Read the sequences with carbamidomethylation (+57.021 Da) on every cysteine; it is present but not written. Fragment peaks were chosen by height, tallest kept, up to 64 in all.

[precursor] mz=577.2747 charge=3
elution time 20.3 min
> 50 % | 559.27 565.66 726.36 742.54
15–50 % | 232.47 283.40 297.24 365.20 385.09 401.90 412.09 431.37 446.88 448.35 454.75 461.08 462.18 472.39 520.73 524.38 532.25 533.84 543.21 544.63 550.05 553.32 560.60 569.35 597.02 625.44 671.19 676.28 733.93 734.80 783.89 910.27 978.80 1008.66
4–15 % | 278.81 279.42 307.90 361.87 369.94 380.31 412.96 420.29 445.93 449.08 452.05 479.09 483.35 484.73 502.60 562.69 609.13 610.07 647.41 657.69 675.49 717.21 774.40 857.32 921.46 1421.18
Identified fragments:
532.25,y9^2+
560.60,y10^2+
625.44,y11^2+
676.28,y12^2+
726.36,y13^2+
484.73,y13^3+
380.31,b3
412.09,b7^2+
543.21,b9^2+
742.54,b13^2+
533.84,b9-H2O^2+
733.93,b13-H2O^2+
Putative peptide: YDTTQ[Deamidated]GRFNGDVEVK
Match probability: 0.80
Could also be: YDTTQGRFN[Deamidated]GDVEVK (prob. 0.15)
Source protein: Glyceraldehyde-3-phosphate dehydrogenase (C8U37_105161, A0A2T5IN64)
Residues: 47-61
Precursor neutral mass: 1728.802 Da

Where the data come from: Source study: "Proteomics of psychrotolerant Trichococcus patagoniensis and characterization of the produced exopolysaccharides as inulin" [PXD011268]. The sample was prepared from Trichococcus patagoniensis. Digestion: trypsin. MS instrument: LTQ Orbitrap | fragmentation: CID. Fragment masses are of low resolution, good to about 0.5 m/z.